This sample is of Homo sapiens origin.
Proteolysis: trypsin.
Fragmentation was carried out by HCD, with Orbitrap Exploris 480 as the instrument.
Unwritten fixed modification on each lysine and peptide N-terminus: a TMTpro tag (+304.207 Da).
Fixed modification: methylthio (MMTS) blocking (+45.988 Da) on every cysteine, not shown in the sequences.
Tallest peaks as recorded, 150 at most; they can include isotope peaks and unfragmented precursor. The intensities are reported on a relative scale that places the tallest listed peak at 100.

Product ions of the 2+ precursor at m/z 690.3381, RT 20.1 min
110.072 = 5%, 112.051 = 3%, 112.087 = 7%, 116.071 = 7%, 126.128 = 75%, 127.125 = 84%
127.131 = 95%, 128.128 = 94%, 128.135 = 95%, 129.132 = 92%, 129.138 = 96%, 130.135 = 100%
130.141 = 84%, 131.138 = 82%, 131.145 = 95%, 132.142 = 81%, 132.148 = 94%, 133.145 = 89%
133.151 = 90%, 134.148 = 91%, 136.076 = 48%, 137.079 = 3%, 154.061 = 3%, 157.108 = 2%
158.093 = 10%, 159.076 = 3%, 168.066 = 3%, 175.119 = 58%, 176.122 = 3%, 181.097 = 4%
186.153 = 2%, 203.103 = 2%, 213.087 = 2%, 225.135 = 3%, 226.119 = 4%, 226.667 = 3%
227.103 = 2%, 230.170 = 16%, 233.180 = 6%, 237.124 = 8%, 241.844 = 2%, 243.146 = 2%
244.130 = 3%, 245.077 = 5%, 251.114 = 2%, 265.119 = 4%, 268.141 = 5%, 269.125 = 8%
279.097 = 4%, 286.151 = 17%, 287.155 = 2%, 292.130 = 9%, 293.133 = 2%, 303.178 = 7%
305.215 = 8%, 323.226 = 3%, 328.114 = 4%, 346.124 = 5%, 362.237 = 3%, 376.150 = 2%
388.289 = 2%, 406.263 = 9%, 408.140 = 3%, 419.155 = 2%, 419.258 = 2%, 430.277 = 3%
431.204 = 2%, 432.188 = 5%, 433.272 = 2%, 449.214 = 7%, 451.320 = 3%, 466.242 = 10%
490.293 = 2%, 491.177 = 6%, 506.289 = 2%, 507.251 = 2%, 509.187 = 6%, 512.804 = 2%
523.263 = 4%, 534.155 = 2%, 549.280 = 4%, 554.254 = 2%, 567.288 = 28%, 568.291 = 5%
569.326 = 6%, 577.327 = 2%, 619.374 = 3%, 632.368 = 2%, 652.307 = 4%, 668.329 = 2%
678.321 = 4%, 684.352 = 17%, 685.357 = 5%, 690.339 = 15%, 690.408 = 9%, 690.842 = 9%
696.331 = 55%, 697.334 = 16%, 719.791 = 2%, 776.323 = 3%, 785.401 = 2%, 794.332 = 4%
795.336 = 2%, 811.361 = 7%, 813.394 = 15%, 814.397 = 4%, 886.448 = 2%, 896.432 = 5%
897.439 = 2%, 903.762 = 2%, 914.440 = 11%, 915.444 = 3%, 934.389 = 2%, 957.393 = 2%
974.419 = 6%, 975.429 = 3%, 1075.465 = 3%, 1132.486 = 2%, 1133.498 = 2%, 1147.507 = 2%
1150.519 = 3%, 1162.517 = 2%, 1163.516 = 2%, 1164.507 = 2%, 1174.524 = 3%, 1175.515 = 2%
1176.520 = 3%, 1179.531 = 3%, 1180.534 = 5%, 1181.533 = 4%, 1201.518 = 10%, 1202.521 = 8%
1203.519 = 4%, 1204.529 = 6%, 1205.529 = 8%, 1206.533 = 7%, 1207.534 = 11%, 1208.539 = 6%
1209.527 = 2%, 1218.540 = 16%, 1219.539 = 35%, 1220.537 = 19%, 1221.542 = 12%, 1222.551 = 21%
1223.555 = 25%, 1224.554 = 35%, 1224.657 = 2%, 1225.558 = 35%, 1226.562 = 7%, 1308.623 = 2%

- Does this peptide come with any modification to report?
  Modifications to report: none.

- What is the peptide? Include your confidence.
  TYDETYQR, 0.99

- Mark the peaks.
  112.087 is imm R-NH3; 126.128 is tag reporter; 127.125 is tag reporter; 127.131 is tag reporter; 128.128 is tag reporter; 128.135 is tag reporter; 129.132 is tag reporter; 129.138 is tag reporter; 130.135 is tag reporter; 130.141 is tag reporter; 131.138 is tag reporter; 131.145 is tag reporter; 132.142 is tag reporter; 132.148 is tag reporter; 133.145 is tag reporter; 133.151 is tag reporter; 134.148 is tag reporter; 136.076 is imm Y; 137.079 is imm Y isotope; 157.108 is y1-H2O; 158.093 is y1-NH3; 175.119 is y1; 176.122 is y1 isotope; 237.124 is internal TY-CO; 245.077 is internal DE; 265.119 is internal TY; 279.097 is internal YD; 286.151 is y2-NH3; 287.155 is y2-NH3 isotope; 292.130 is internal YQ; 293.133 is internal YQ isotope; 303.178 is y2; 305.215 is whole tag; 328.114 is internal DET-H2O; 346.124 is internal DET; 406.263 is b1; 408.140 is internal YDE; 449.214 is y3-NH3; 466.242 is y3; 509.187 is internal YDET; 549.280 is y4-H2O; 567.288 is y4; 568.291 is y4 isotope; 569.326 is b2; 678.321 is y5-H2O; 684.352 is b3; 685.357 is b3 isotope; 690.339 is p^2+; 690.842 is p^2+ isotope; 696.331 is y5; 697.334 is y5 isotope; 785.401 is a4; 794.332 is y6-NH3; 795.336 is y6-NH3 isotope; 811.361 is y6; 813.394 is b4; 814.397 is b4 isotope; 886.448 is a5; 896.432 is b5-H2O; 897.439 is b5-H2O isotope; 914.440 is b5; 915.444 is b5 isotope; 957.393 is y7-NH3; 974.419 is y7; 975.429 is y7 isotope

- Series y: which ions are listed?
  y1, y2, y3, y4, y5, y6 and y7.